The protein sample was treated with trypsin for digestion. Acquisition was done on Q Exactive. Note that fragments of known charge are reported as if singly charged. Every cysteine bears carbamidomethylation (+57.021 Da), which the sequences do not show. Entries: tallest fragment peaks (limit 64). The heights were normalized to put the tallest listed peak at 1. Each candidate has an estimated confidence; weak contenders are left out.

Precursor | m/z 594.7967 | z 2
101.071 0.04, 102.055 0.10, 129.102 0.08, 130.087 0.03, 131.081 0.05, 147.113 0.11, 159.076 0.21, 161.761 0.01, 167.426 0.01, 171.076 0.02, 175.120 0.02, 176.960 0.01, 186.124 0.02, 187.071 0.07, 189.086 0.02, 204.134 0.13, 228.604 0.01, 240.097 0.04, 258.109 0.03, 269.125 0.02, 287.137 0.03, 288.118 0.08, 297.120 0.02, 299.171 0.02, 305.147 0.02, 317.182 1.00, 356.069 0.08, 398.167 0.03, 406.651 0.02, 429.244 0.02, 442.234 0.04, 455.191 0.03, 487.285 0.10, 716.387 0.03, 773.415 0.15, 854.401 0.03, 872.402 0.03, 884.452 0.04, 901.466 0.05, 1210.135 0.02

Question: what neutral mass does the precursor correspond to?
(m/z − 1.00728) × 2 = 1187.579 Da.

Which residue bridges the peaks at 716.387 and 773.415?
Between the peaks lies a gap of 57.028, matching glycine (G), for which the residue mass is 57.021.

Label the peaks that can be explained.
147.113,y1 +K
204.134,y2 +G
317.182,y3 +P(ox)
487.285,y5 +GL
716.387,y7 +TQ
773.415,y8 +G
901.466,y9 +Q
159.076,b2 +TG
288.118,b3 +E
872.402,b9
129.102,y1-H2O
130.087,y1-NH3
186.124,y2-H2O
299.171,y3-H2O
884.452,y9-NH3
442.234,y9-H2O++
398.167,b4-H2O
455.191,b5-H2O
854.401,b9-H2O
131.081,a2
171.076,P(ox)G internal
187.071,GE internal
240.097,EQ-H2O internal
258.109,EQ internal
269.125,QGT-H2O internal
287.137,QGT internal
101.071,immonium Q
102.055,immonium E

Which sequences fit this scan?
  TGEQGTQGLP(ox)GK (good, 90%)

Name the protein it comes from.
Collagen, type IX, alpha 1a precursor (col9a1a, B3DJC9), residues 215 to 226.

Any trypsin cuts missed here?
No missed sites.